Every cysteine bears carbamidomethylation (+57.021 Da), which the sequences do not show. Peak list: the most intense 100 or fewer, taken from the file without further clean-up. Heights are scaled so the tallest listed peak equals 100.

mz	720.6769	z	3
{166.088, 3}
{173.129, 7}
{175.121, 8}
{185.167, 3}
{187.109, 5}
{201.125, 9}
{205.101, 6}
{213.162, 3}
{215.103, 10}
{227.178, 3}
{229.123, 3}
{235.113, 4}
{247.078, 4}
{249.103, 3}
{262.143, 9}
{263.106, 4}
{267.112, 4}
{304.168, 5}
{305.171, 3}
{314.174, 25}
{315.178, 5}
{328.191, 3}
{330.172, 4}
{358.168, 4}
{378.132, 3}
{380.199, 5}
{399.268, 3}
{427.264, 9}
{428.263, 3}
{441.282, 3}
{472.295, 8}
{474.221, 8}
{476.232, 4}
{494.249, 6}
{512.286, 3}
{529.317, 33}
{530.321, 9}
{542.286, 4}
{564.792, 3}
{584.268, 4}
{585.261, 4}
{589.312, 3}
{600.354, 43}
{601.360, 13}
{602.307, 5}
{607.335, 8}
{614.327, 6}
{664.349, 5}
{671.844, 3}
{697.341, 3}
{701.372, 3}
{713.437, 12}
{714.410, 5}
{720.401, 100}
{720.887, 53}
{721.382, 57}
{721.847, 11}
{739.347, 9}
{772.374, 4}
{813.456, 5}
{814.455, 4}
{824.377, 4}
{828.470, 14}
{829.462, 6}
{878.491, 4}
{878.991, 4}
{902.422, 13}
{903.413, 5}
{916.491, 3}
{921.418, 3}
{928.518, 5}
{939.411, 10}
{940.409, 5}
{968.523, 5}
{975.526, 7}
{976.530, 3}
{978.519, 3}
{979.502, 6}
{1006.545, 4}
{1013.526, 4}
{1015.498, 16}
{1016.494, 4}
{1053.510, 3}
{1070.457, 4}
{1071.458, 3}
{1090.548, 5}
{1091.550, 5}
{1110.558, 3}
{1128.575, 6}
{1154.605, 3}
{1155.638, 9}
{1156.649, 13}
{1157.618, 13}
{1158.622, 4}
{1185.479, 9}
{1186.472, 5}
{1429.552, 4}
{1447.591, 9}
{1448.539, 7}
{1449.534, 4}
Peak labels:
175.121: y(1)
472.295: y(4)
529.317: y(5)
600.354: y(6)
713.437: y(7)
828.470: y(8)
975.526: y(9)
1090.548: y(10)
267.112: b(2)
380.199: b(3)
494.249: b(4)
607.335: b(5)
304.168: b(5) 2+
664.349: b(6)
824.377: b(7)
939.411: b(8)
1070.457: b(9)
1185.479: b(10)
1447.591: b(12)
512.286: y(5)-NH3
602.307: y(11)-H2O 2+
249.103: b(2)-H2O
476.232: b(4)-H2O
589.312: b(5)-H2O
1429.552: b(12)-H2O
378.132: int DFD
530.321: y(5) M+1
601.360: y(6) M+1
940.409: b(8) M+1
976.530: y(9) M+1
1071.458: b(9) M+1
1091.550: y(10) M+1
Sequence: EHINLGCDMDFDIAGPSIR (firm)
Modified residues: only the fixed ones; Molecular formula: C91H142N26O31S2; Share of listed intensity explained: 31%; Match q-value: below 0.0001; Taxon: Homo sapiens; Observed mass: 2159.009 Da

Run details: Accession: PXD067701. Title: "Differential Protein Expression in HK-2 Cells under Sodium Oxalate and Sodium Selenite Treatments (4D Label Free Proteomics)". Origin (species): Homo sapiens. Digestion of the proteins employed trypsin. The measurements used Q Exactive as the mass spectrometer and HCD for fragmentation.